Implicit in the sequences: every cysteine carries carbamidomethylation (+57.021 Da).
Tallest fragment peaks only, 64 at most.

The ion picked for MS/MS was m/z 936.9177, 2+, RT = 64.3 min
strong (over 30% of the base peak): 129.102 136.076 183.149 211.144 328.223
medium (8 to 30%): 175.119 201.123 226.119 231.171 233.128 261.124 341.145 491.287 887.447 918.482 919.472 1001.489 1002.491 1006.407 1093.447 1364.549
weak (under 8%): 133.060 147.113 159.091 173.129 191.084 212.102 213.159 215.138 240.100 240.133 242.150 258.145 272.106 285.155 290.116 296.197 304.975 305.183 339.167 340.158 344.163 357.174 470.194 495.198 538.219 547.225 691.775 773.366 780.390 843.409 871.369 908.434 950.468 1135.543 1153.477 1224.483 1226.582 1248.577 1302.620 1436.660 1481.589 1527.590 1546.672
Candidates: {"NKDNM(+15.99)CGVASMASYPIV": "45%", "NKDNM(+15.99)CGVASMASYPLV": "45%"}
I/L variants: identical fragment masses.
Measured neutral mass: 1871.821 Da
Labelled peaks for the first candidate:
ion	m/z
y2	231.171
y3	328.223
y4	491.287
y7	780.390
b9	1006.407
b10	1093.447
b10^2	547.225
b11	1224.483
b13^2	691.775
y2-H2O	213.159
b2-NH3	226.119
b3-H2O	340.158
b3-NH3	341.145
b8-CH4SO	871.369
b9-NH3^2	495.198
b10-H2O^2	538.219
b13-H2O	1364.549
b14-H2O	1527.590
int VAS-H2O	240.133
int VAS	258.145
int ASM-H2O	272.106
int ASM	290.116
immonium Y	136.076

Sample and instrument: The sample comes from Dreissena polymorpha. Cleaved with trypsin. The instrument was Q Exactive HF.